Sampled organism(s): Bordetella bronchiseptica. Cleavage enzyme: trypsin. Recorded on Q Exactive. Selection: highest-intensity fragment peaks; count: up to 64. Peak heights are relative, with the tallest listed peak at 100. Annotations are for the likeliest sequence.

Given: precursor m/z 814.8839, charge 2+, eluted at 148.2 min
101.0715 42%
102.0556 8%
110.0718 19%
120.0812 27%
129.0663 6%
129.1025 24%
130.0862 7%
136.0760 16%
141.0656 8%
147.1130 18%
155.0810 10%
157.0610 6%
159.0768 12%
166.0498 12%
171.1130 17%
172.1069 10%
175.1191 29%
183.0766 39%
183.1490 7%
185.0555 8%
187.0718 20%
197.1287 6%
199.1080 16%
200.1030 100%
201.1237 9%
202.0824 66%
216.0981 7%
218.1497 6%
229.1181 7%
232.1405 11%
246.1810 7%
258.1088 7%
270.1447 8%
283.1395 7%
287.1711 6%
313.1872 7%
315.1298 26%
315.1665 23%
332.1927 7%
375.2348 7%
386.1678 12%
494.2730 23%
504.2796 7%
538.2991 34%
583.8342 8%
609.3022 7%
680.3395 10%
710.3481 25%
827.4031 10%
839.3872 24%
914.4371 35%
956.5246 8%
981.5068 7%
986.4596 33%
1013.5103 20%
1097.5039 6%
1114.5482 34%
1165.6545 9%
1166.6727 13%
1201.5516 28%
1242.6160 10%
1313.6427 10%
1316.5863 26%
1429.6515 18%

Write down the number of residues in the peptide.
Residues: 14.

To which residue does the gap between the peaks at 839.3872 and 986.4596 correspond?
The separation is 147.0724, consistent with phenylalanine (F) at residue mass 147.0684.

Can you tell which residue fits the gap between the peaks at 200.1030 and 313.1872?
They sit 113.0842 apart, and that matches leucine or isoleucine (L/I) (residue mass 113.0841).

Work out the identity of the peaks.
101.0715 [imm Q], 102.0556 [imm E], 120.0812 [imm F], 136.0760 [imm Y], 172.1069 [a2+], 175.1191 [y1+], 183.0766 [b2-NH3+], 200.1030 [b2+], 313.1872 [b3+], 375.2348 [y3+], 538.2991 [y4+], 710.3481 [y6+], 839.3872 [y7+], 986.4596 [y8+], 1201.5516 [y10+], 1316.5863 [y11+], 1429.6515 [y12+]

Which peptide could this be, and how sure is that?
1) AQLDSQFEGDYSLR | secure

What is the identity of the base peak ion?
For m/z 200.1030, the assignment is b2+: the first 2 residues (AQ), charge 1+.

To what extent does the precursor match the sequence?
Since the calculated m/z is 814.8812, the error works out to +3.3 ppm.

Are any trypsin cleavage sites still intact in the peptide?
The peptide contains none.

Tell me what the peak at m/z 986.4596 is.
Peak m/z 986.4596 -> y8+: the last 8 residues (FEGDYSLR), charge 1+.